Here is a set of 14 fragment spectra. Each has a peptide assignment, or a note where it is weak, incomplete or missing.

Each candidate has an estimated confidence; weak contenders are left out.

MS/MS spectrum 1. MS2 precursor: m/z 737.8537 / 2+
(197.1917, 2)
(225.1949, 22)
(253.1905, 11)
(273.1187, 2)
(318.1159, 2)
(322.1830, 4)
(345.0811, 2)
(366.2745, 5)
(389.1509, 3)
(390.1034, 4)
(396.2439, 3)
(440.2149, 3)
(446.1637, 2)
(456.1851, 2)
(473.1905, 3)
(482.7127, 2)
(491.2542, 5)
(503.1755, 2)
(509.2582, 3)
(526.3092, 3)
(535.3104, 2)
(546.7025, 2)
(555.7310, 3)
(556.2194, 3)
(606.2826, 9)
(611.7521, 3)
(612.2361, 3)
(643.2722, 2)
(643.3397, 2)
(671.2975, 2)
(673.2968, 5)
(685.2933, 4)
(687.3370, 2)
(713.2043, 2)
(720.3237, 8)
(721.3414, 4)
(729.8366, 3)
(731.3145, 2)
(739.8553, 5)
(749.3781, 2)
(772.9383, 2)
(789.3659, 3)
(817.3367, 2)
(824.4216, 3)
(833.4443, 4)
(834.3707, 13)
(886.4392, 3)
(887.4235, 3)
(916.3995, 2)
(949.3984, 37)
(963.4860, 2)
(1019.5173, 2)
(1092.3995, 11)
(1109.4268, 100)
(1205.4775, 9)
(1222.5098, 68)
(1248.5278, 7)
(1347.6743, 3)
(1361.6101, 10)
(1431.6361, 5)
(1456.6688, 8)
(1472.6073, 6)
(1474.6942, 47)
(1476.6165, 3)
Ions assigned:
  491.2542 y(4)
  606.2826 y(5)
  720.3237 y(6)
  834.3707 y(7)
  949.3984 y(8)
  1109.4268 y(9)
  1222.5098 y(10)
  611.7521 y(10)^2
  253.1905 b(2)
  366.2745 b(3)
  526.3092 b(4)
  817.3367 y(7)-NH3
  1092.3995 y(9)-NH3
  546.7025 y(9)-NH3^2
  1205.4775 y(10)-NH3
  225.1949 a(2)
  1474.6942 parent
  389.1509 internal-IC[Carbamidomethyl]D
Top candidate: [Delta:H(2)C(2)]-ILIC[Carbamidomethyl]DNNDQTSR (0.55) / anything else (0.45)

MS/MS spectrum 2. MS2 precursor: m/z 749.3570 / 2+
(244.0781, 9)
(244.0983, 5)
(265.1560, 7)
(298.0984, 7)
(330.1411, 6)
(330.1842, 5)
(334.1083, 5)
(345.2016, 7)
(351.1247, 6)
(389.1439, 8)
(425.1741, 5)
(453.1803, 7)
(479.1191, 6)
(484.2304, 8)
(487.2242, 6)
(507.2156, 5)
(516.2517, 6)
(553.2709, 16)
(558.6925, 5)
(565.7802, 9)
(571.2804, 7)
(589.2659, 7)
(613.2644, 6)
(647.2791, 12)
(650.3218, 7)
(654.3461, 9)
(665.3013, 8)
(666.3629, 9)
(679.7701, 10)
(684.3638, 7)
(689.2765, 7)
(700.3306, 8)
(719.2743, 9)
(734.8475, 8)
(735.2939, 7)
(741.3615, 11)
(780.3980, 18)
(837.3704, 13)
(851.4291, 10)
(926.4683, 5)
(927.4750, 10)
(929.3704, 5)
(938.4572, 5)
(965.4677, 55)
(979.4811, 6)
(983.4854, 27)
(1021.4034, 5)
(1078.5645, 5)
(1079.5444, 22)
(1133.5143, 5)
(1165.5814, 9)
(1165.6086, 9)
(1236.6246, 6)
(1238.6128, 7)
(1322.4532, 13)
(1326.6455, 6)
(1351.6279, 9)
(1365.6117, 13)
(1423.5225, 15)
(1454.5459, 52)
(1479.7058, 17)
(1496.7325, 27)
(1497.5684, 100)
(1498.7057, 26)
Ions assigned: none
Top candidate: no confident match

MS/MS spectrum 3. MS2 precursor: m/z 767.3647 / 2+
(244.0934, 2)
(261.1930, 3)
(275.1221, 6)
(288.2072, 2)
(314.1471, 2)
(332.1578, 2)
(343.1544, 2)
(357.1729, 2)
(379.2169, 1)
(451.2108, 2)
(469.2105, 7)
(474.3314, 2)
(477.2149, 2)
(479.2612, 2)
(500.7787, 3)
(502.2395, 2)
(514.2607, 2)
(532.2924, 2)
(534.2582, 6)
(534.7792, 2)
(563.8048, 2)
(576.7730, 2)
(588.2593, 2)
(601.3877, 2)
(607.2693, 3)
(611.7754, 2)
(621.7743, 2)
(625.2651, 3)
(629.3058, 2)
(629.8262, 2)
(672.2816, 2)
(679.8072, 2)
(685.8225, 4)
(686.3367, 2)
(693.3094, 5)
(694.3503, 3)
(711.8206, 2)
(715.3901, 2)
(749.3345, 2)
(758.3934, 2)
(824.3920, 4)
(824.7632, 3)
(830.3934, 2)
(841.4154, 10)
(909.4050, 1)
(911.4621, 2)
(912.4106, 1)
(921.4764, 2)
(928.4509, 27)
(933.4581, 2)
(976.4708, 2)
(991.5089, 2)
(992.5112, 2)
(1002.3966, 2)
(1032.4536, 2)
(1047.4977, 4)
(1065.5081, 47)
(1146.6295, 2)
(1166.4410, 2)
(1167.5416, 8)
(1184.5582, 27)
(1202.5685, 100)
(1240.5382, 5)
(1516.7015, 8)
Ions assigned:
  694.3503 y(5)
  841.4154 y(6)
  928.4509 y(7)
  1065.5081 y(8)
  1202.5685 y(9)
  332.1578 b(2)
  693.3094 b(5)
  514.2607 y(4)-NH3
  824.3920 y(6)-NH3
  1047.4977 y(8)-H2O
  1184.5582 y(9)-H2O
  314.1471 b(2)-H2O
  451.2108 b(3)-H2O
  244.0934 internal-NE
  275.1221 internal-HH
Top candidate: IW[Dioxidation]HHSFYNELR (0.90)

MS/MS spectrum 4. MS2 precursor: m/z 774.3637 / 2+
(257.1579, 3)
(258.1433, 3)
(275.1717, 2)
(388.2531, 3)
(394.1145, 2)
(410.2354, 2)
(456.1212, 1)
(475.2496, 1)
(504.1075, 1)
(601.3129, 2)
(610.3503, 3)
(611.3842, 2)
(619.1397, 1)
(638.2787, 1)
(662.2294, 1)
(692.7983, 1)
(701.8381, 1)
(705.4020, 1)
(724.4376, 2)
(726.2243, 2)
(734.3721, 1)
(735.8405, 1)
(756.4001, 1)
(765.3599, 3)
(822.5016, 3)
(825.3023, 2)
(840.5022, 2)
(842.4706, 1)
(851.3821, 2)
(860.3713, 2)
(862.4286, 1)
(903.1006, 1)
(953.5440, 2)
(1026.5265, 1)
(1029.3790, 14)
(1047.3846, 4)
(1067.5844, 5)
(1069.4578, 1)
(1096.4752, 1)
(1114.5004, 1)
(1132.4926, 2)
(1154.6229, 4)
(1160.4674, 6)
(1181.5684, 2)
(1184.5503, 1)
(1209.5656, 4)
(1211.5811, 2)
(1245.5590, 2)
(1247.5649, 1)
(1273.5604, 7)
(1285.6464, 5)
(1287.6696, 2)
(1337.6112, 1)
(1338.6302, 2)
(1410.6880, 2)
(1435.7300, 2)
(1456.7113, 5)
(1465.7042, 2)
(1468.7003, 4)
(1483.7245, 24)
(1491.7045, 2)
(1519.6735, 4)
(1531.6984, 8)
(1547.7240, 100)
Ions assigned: none
Top candidate: unknown

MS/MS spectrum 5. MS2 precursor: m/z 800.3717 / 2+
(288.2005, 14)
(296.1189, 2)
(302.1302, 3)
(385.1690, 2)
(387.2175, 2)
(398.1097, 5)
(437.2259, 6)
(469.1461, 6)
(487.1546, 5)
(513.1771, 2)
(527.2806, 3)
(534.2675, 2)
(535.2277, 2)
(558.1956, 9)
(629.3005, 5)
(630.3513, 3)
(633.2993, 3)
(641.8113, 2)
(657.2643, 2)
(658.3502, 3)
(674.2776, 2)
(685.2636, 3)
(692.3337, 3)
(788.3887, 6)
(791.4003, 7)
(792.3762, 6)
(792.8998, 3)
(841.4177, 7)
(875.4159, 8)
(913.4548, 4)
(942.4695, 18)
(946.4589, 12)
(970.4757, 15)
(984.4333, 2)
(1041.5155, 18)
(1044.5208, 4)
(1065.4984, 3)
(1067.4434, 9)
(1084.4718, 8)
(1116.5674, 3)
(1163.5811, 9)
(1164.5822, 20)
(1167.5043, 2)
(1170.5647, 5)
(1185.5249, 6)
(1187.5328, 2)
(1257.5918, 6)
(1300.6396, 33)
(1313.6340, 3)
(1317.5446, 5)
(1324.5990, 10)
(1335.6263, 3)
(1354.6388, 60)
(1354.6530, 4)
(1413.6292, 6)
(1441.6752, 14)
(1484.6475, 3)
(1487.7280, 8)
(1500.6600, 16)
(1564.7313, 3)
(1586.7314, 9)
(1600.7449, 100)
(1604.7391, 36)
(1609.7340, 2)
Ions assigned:
  685.2636 y(5)
  1084.4718 y(9)
  1185.5249 y(10)
  1413.6292 y(12)
  1500.6600 y(13)
  302.1302 b(3)
  1044.5208 b(10)
  1324.5990 b(12)
  1067.4434 y(9)-NH3
  1167.5043 y(10)-H2O
Top candidate: VSDLTTNLAEEEEK and a sodium ion in place of a proton (+21.982 Da), position not fixed by the fragments (0.40) / anything else (0.60)

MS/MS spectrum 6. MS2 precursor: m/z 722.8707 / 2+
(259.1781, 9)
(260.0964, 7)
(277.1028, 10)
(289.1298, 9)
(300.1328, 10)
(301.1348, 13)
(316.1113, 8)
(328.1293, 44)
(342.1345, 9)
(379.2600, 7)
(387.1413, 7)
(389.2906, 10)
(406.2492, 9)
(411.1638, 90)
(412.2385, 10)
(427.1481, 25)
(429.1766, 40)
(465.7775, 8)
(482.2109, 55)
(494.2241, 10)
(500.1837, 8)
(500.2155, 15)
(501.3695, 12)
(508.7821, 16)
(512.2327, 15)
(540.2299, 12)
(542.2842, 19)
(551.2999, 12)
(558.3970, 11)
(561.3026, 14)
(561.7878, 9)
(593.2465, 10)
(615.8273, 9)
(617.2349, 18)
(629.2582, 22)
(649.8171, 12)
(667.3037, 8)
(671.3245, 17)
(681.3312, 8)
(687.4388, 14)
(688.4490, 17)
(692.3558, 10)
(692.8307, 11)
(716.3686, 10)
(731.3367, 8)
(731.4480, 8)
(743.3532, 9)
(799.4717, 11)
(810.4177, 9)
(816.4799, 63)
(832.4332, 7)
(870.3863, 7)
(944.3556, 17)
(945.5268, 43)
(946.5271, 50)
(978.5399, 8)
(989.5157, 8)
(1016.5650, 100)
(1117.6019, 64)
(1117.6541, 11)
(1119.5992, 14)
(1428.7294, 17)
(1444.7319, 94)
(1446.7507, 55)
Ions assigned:
  501.3695 y(4)
  558.3970 y(5)
  687.4388 y(6)
  816.4799 y(7)
  945.5268 y(8)
  1016.5650 y(9)
  508.7821 y(9)^2
  1117.6019 y(10)
  328.1293 b(3)
  429.1766 b(4)
  500.2155 b(5)
  629.2582 b(6)
  944.3556 b(9)
  649.8171 b(12)^2
  615.8273 y(11)-H2O^2
  411.1638 b(4)-H2O
  482.2109 b(5)-H2O
  300.1328 a(3)
  1444.7319 parent
  316.1113 internal-EEG
  946.5271 y(8) M+1
Top candidate: VN[Ammonia-loss]MTAEEEGLLKK (0.70) / anything else (0.30)

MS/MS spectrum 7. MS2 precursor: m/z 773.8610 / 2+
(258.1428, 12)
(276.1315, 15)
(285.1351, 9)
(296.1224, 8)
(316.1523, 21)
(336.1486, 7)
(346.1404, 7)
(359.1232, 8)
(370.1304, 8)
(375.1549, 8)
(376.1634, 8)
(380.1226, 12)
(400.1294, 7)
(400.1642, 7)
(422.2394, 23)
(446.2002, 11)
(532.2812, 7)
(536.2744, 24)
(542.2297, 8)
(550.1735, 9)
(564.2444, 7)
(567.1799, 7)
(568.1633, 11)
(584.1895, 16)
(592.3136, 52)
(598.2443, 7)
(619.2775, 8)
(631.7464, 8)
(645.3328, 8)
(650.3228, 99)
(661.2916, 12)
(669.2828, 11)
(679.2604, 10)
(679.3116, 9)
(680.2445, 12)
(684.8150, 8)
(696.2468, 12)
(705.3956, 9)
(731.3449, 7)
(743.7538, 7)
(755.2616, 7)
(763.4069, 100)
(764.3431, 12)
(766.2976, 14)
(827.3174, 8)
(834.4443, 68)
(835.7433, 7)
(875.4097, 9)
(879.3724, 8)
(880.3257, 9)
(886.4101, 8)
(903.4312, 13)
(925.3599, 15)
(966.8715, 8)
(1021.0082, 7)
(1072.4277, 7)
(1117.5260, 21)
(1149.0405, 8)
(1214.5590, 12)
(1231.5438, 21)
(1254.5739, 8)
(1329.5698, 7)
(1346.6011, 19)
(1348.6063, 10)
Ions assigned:
  422.2394 y(3)
  536.2744 y(4)
  650.3228 y(5)
  763.4069 y(6)
  834.4443 y(7)
  1117.5260 y(10)
  1346.6011 y(12)
  316.1523 b(3)
  258.1428 y(2)-NH3
  1329.5698 y(12)-NH3
  696.2468 b(7)-NH3
  766.2976 b(8)-H2O
  879.3724 b(9)-H2O
  276.1315 internal-FQ
  376.1634 internal-NNF
Top candidate: SLDNN[Ammonia-loss]GEALNNFQK (0.60) / SLDN[Ammonia-loss]NGEALNNFQK (0.10) / anything else (0.30)

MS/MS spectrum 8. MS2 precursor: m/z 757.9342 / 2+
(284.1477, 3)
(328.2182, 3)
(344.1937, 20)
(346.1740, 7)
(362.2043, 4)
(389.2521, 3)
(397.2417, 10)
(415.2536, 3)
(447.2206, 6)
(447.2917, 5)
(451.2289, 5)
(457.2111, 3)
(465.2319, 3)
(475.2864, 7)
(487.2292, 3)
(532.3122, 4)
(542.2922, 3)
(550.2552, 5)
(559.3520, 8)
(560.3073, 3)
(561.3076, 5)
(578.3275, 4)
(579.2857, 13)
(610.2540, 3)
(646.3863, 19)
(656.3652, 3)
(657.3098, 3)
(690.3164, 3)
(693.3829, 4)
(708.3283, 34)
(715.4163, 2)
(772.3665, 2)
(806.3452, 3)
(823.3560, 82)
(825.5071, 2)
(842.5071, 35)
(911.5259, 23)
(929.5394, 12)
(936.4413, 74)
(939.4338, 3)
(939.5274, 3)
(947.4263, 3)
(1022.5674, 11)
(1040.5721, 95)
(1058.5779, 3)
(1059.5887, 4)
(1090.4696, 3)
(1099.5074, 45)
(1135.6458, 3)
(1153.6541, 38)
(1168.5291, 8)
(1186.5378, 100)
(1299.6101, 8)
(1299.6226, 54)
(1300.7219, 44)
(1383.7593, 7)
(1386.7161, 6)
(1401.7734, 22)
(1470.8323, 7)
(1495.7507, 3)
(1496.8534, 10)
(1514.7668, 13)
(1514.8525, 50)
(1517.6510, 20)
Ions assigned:
  389.2521 y(3)
  559.3520 y(5)
  646.3863 y(6)
  842.5071 y(8)
  929.5394 y(9)
  1040.5721 y(10)
  1153.6541 y(11)
  1300.7219 y(12)
  1401.7734 y(13)
  362.2043 b(3)
  475.2864 b(4)
  911.5259 y(9)-H2O
  1022.5674 y(10)-H2O
  1135.6458 y(11)-H2O
  1383.7593 y(13)-H2O
  344.1937 b(3)-H2O
  447.2917 a(4)
  1514.8525 parent
Top candidate: ITFIE[Dehydrated]SPVSAVITR (0.50) / ITFIES[Dehydrated]PVSAVITR (0.40)

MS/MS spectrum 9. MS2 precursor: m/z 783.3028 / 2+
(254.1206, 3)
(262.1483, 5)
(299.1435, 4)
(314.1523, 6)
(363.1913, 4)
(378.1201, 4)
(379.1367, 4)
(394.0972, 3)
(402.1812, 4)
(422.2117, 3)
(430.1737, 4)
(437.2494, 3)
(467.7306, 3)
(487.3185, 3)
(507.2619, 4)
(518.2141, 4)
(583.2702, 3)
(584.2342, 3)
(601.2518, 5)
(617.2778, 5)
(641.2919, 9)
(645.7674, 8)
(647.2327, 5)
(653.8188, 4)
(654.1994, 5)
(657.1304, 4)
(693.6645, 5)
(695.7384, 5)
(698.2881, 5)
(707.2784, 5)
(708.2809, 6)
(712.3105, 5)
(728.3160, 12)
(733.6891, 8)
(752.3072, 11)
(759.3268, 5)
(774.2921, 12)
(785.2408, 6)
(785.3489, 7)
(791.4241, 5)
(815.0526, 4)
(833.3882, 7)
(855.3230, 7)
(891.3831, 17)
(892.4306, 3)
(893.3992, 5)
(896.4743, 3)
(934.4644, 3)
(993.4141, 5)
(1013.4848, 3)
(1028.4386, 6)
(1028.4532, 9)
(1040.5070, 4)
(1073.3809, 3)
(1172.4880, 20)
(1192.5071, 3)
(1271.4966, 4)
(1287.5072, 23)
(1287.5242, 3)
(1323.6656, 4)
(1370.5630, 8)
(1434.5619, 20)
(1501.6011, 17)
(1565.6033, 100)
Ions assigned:
  262.1483 y(2)
  641.2919 y(5)
  728.3160 y(6)
  891.3831 y(7)
  1028.4386 y(8)
  1172.4880 y(10)
  1287.5242 y(11)
  774.2921 parent-H2O^2
Top candidate: M[Oxidation]MN[Deamidated]GSHYSYSESR (0.65) / MM[Oxidation]N[Deamidated]GSHYSYSESR (0.35)

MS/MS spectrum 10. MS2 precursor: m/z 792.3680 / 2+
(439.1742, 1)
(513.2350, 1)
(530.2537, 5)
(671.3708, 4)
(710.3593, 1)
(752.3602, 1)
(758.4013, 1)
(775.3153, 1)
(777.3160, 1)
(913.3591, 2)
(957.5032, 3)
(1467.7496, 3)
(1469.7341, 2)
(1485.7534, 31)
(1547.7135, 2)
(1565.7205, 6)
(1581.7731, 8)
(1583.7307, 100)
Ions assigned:
  671.3708 y(6)
  758.4013 y(7)
  913.3591 b(9)
  530.2537 b(6)-H3PO4
  1583.7307 parent
Top candidate: KSSTGS[Phospho]PTSPINAEK (0.40) / KSS[Phospho]TGSPTSPINAEK (0.05) / KS[Phospho]STGSPTSPINAEK (0.05) / anything else (0.50)

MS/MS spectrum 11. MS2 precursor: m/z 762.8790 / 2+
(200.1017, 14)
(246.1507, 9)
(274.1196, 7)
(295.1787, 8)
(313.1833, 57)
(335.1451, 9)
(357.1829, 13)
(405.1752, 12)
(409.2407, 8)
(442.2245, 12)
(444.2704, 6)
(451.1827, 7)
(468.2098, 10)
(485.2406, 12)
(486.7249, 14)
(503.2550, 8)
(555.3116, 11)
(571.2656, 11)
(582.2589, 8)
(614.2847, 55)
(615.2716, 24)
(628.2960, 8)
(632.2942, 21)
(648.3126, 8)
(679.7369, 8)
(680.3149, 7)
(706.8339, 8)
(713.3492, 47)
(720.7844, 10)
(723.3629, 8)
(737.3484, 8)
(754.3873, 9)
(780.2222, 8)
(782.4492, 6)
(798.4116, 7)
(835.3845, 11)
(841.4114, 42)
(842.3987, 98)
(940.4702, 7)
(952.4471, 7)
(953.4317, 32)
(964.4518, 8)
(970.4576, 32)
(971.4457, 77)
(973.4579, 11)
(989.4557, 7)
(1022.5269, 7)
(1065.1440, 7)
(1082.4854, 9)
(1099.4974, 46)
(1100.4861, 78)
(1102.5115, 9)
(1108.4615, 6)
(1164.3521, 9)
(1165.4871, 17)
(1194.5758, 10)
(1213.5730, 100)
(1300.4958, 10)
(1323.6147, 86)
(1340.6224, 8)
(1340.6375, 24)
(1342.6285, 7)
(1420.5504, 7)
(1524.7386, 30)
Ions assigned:
  246.1507 y(2)
  357.1829 y(3)
  485.2406 y(4)
  614.2847 y(5)
  713.3492 y(6)
  841.4114 y(7)
  970.4576 y(8)
  1099.4974 y(9)
  1340.6375 y(11)
  313.1833 b(3)
  555.3116 b(5)
  468.2098 y(4)-NH3
  952.4471 y(8)-H2O
  953.4317 y(8)-NH3
  1082.4854 y(9)-NH3
  1194.5758 y(10)-H2O
  1323.6147 y(11)-NH3
  295.1787 b(3)-H2O
  409.2407 b(4)-NH3
  1022.5269 b(9)-H2O
  754.3873 parent-NH3^2
  200.1017 internal-AQ
  442.2245 internal-AQLE
Top candidate: IAQLEEQVEQE[Dehydrated]AR (0.65) / IAQLEEQVE[Dehydrated]QEAR (0.20) / anything else (0.15)

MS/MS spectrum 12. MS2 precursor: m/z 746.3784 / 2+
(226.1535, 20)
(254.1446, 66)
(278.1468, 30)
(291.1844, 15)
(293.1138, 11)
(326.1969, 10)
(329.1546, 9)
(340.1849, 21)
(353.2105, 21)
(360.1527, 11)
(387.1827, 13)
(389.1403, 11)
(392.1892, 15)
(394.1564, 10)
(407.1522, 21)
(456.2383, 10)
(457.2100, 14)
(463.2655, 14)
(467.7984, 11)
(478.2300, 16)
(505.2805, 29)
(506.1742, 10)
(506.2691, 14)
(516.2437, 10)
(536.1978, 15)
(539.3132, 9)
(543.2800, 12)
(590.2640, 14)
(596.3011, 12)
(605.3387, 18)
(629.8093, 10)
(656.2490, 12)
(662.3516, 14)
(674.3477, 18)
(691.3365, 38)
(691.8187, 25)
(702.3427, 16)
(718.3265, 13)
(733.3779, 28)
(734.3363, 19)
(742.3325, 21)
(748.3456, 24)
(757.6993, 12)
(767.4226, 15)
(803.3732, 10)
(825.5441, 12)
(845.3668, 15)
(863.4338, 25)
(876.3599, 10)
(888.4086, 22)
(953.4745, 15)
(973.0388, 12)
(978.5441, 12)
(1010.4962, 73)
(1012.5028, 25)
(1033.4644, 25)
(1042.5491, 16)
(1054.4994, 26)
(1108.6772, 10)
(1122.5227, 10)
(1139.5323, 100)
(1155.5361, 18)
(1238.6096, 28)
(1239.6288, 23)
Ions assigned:
  392.1892 y(3)
  505.2805 y(4)
  733.3779 y(6)
  953.4745 y(8)
  1010.4962 y(9)
  1139.5323 y(10)
  1238.6096 y(11)
  596.3011 b(6)
  888.4086 b(8)
  1122.5227 y(10)-NH3
  742.3325 b(7)-NH3
  226.1535 a(2)
  407.1522 internal-EGGY
Top candidate: [Delta:H(2)C(2)]-QVVEGGYEVLNMK (0.90)

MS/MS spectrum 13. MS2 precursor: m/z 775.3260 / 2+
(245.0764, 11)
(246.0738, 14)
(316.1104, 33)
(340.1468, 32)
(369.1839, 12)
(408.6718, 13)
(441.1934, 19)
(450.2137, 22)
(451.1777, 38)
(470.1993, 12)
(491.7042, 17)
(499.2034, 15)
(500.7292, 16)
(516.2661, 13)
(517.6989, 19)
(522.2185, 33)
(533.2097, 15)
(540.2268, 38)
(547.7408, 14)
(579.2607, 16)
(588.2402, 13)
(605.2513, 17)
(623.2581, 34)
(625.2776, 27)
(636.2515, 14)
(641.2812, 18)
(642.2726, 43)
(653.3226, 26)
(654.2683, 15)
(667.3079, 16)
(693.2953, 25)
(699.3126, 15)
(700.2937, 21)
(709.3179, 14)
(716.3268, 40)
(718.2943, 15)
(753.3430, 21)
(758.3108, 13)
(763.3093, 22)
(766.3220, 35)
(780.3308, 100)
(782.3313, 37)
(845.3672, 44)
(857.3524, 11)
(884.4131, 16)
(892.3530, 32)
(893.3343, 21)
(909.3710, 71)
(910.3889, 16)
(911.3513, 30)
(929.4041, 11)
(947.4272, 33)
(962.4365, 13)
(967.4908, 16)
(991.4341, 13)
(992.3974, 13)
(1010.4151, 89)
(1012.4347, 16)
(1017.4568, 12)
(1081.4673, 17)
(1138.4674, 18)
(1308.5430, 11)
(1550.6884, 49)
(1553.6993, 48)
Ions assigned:
  450.2137 y(4)
  579.2607 y(5)
  693.2953 y(6)
  780.3308 y(7)
  909.3710 y(8)
  1010.4151 y(9)
  1081.4673 y(10)
  654.2683 y(12)^2
  540.2268 b(5)
  641.2812 b(6)
  857.3524 b(8)
  763.3093 y(7)-NH3
  892.3530 y(8)-NH3
  992.3974 y(9)-H2O
  1017.4568 y(10)-CH4SO
  588.2402 y(11)-NH3^2
  340.1468 b(3)-H2O
  451.1777 b(4)-H2O
  522.2185 b(5)-H2O
  623.2581 b(6)-H2O
  766.3220 parent-H2O^2
Top candidate: ELDE[Dehydrated]ATESNEAM[Oxidation]GR (0.35) / ELD[Dehydrated]EATESNEAM[Oxidation]GR (0.30) / E[Dehydrated]LDEATESNEAM[Oxidation]GR (0.25)

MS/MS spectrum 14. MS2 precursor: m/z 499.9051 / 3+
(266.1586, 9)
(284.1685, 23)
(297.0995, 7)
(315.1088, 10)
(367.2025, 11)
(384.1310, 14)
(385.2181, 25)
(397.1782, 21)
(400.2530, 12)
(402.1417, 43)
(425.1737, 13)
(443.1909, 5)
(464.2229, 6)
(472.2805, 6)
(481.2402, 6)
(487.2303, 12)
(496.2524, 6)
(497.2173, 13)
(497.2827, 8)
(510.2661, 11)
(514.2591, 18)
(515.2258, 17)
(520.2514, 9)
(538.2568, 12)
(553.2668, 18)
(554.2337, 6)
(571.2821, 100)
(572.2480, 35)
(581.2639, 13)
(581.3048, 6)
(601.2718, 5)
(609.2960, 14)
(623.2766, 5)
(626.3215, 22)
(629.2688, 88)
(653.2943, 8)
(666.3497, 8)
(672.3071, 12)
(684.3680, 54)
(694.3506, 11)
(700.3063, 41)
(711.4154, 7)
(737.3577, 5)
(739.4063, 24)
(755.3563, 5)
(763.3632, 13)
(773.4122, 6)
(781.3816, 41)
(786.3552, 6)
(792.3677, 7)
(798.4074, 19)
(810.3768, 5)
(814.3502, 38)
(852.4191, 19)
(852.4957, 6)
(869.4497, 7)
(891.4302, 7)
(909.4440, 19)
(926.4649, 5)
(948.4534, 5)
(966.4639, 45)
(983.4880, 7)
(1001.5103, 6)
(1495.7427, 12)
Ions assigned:
  284.1685 y(2)
  385.2181 y(3)
  514.2591 y(4)
  571.2821 y(5)
  684.3680 y(6)
  798.4074 y(7)
  869.4497 y(8)
  926.4649 y(9)
  983.4880 y(10)
  315.1088 b(3)
  402.1417 b(4)
  515.2258 b(5)
  572.2480 b(6)
  629.2688 b(7)
  700.3063 b(8)
  814.3502 b(9)
  266.1586 y(2)-H2O
  496.2524 y(4)-H2O
  553.2668 y(5)-H2O
  666.3497 y(6)-H2O
  781.3816 y(7)-NH3
  852.4191 y(8)-NH3
  909.4440 y(9)-NH3
  297.0995 b(3)-H2O
  384.1310 b(4)-H2O
  497.2173 b(5)-H2O
  554.2337 b(6)-H2O
  487.2303 a(5)
  601.2718 a(7)
  672.3071 a(8)
  786.3552 a(9)
  425.1737 internal-GETH
Top candidate: C[Carbamidomethyl]T[Dehydrated]ASLGGANLGETHK (0.80) / C[Carbamidomethyl]TAS[Dehydrated]LGGANLGETHK (0.10)

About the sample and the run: The origin of the sample is Mus musculus. The protease used was trypsin. The mass spectrometer used for acquisition was timsTOF Pro. Multiply charged fragments may be listed at their singly charged m/z, since the data were charge-deconvoluted.